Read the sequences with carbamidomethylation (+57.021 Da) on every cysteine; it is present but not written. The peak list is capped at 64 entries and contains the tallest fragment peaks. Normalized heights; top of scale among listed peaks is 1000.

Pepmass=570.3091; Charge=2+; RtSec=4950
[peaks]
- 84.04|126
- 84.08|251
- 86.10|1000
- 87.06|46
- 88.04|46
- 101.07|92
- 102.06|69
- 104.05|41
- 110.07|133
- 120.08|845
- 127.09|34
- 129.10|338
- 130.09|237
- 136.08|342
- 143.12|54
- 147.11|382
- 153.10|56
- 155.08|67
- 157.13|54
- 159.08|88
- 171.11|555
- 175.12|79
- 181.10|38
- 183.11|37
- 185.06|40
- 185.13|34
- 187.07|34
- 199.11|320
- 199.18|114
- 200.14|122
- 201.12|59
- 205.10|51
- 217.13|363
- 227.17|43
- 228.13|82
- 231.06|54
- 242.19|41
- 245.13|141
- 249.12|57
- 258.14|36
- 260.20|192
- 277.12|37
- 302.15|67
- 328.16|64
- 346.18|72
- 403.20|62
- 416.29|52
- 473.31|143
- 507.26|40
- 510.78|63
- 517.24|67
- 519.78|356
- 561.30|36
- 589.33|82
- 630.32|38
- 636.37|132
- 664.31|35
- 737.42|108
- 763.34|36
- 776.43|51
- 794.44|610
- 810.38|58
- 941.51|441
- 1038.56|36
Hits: {"TPFGTYGGVLK": 0.99}
PTMs: none
Molecular formula: C54H82N12O15
Calculated monoisotopic mass: 1138.6023 Da
Backbone bonds with an ion: 9 of 10
Source protein: Acetyl-CoA acyltransferase 2 (ACAA2, A0A671TJ96)
Position in protein: 18-28
Stretches of unproven order: G8-V9
Ions assigned:
147.11	y1
260.20	y2
416.29	y4
473.31	y5
636.37	y6
737.42	y7
794.44	y8
941.51	y9
1038.56	y10
519.78	y10 2+
199.11	b2
346.18	b3
403.20	b4
129.10	y1-H2O
130.09	y1-NH3
242.19	y2-H2O
776.43	y8-H2O
510.78	y10-H2O 2+
181.10	b2-H2O
328.16	b3-H2O
763.34	b8-H2O
171.11	a2
561.30	parent-H2O 2+
159.08	GT internal
205.10	FG internal
217.13	PF-CO internal
245.13	PF internal
302.15	PFG internal
84.08	immonium K-NH3
86.10	immonium L/I
120.08	immonium F
136.08	immonium Y

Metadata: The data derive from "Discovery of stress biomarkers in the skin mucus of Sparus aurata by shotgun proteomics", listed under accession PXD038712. The sample is from Sparus aurata. Recorded for this sample: material: skin mucus; treatment: hypoxia. The protease used was trypsin. The peptides were measured on Q Exactive.